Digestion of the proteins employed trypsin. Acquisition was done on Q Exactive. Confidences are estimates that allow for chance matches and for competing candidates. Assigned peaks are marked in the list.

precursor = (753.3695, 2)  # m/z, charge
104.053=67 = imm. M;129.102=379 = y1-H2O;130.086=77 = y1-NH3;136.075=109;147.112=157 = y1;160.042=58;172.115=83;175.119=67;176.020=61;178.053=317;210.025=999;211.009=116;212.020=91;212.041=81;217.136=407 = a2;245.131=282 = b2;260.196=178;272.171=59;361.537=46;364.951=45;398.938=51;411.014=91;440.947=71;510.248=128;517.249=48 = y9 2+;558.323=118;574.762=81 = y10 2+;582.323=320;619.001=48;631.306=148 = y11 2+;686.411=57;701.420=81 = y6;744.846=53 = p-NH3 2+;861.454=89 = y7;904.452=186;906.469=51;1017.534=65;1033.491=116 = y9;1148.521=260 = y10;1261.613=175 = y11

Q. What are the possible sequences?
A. {"MLLN[Deamidated]GDC[Carbamidomethyl]PESLKK": "98%"}

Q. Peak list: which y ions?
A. y1, y6, y7, y9, y10 and y11.

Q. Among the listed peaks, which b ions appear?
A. b2.